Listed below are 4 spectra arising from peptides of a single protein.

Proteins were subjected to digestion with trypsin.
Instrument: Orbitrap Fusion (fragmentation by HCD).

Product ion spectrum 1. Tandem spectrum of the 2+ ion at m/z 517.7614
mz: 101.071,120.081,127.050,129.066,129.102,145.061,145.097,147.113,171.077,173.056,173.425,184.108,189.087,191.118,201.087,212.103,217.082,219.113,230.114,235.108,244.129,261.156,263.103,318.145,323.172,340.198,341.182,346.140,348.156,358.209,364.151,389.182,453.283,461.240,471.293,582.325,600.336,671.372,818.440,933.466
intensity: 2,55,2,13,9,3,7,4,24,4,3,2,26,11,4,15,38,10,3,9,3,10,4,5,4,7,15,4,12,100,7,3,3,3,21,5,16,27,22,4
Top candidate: TDFAELPNK
Confidence in the match: very strong, 99%
Assigned peaks:
120.081 → Imm-F
129.102 → y1-H2O
147.113 → y1
184.108 → PN-CO internal
189.087 → a2
191.118 → FA-CO internal
201.087 → AE internal
212.103 → PN internal
217.082 → b2
219.113 → FA internal
235.108 → DF-CO internal
244.129 → y2-NH3
261.156 → y2
263.103 → DF internal
340.198 → y3-H2O
341.182 → y3-NH3
346.140 → b3-H2O
348.156 → FAE internal
358.209 → y3
364.151 → b3
453.283 → y4-H2O
461.240 → FAEL internal
471.293 → y4
582.325 → y5-H2O
600.336 → y5
671.372 → y6
818.440 → y7
933.466 → y8

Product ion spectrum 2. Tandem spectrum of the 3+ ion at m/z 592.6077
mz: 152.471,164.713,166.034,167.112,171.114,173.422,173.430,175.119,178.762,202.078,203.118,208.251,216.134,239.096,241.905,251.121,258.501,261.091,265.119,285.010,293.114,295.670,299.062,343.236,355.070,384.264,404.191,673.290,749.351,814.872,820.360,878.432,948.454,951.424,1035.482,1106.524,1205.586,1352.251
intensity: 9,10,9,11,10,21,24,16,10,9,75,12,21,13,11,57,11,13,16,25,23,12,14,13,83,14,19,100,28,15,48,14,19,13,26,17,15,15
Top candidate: FMEYVASKFPGDNDR
Confidence in the match: very strong, 99%
Assigned peaks:
171.114 → VA internal
175.119 → y1
216.134 → SK internal
251.121 → a2
261.091 → ME internal
265.119 → EY-CO internal
293.114 → EY internal
404.191 → y3
673.290 → y6
749.351 → y13²⁺
814.872 → y14²⁺
820.360 → y7
948.454 → y8
1035.482 → y9
1106.524 → y10
1205.586 → y11

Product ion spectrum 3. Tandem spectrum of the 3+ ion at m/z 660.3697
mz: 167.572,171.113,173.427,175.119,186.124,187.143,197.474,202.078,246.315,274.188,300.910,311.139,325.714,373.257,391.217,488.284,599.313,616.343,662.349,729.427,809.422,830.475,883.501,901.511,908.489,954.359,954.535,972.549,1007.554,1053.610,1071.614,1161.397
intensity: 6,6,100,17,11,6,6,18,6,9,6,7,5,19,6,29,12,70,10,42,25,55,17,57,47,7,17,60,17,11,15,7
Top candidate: LKQEYFVVAATLQDVVR
Confidence in the match: very strong, 99%
Assigned peaks:
171.113 → VA internal
175.119 → y1
274.188 → y2
311.139 → YF internal
373.257 → y3
488.284 → y4
599.313 → y5-NH3
616.343 → y5
662.349 → b5
729.427 → y6
809.422 → b6
830.475 → y7
883.501 → y8-H2O
901.511 → y8
908.489 → b7
954.535 → y9-H2O
972.549 → y9
1007.554 → b8
1053.610 → y10-H2O
1071.614 → y10

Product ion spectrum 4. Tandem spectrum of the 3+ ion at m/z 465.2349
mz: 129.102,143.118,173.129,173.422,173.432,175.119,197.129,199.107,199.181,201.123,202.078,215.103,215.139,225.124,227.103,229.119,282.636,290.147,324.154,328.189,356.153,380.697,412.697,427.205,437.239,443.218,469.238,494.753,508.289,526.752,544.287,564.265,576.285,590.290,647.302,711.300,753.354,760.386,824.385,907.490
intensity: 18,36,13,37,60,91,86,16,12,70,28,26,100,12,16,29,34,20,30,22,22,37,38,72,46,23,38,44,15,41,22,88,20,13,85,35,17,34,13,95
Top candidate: ELVDLLM(+15.99)HHDR
Confidence in the match: very strong, 99%
Assigned peaks:
175.119 → y1
201.123 → DL-CO internal
215.103 → VD internal
215.139 → a2
225.124 → b2-H2O
229.119 → DL internal
282.636 → y4²⁺
290.147 → y2
324.154 → y5-CH4SO²⁺
328.189 → LVD internal
356.153 → y5²⁺
380.697 → y6-CH4SO²⁺
412.697 → y6²⁺
427.205 → y3
437.239 → y7-CH4SO²⁺
469.238 → y7²⁺
494.753 → y8-CH4SO²⁺
526.752 → y8²⁺
544.287 → y9-CH4SO²⁺
564.265 → y4
576.285 → y9²⁺
647.302 → y5-CH4SO
711.300 → y5
760.386 → y6-CH4SO
824.385 → y6

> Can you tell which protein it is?
Alpha-1,4 glucan phosphorylase (pygma, A0A1S3L2W8, Salmo salar).

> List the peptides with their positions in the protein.
LKQEYFVVAATLQDVVR (294-310), TDFAELPNK (325-333), FMEYVASKFPGDNDR (411-425), ELVDLLMHHDR (762-772).

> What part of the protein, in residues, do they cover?
covered=52; length=844 residues; coverage=6%